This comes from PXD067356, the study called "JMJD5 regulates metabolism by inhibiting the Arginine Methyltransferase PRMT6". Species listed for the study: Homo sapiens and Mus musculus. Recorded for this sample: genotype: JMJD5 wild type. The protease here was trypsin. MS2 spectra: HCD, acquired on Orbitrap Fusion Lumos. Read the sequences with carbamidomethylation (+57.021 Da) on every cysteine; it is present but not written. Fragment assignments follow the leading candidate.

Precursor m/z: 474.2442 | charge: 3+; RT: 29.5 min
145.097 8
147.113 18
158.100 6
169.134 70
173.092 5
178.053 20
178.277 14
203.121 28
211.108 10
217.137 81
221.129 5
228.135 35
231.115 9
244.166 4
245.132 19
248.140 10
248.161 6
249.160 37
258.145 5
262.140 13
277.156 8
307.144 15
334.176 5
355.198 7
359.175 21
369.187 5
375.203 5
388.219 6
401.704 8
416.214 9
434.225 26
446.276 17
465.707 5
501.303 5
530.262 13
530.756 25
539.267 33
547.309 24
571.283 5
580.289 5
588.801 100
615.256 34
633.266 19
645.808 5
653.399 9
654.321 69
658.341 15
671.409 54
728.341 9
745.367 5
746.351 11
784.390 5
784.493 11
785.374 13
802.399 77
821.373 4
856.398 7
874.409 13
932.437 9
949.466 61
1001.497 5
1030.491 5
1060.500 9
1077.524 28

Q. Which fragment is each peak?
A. 147.113 -> y1 +K | 307.144 -> y2 +C | 802.399 -> y6 | 401.704 -> y6++ | 949.466 -> y7 +F | 1077.524 -> y8 +Q | 539.267 -> y8++ | 588.801 -> y9++ +V | 654.321 -> y10++ +M | 245.132 -> b2 +IM | 785.374 -> y6-NH3 | 932.437 -> y7-NH3 | 1060.500 -> y8-NH3 | 530.756 -> y8-NH3++ | 580.289 -> y9-NH3++ | 645.808 -> y10-NH3++ | 217.137 -> a2 | 203.121 -> int. MV-CO | 228.135 -> int. VQ | 231.115 -> int. MV | 359.175 -> int. MVQ | 375.203 -> int. VQF

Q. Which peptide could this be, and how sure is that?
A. IMVQFPRNQCK, probability 99%

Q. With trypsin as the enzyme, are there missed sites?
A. The missed-cleavage count is 1, with no cut after R7.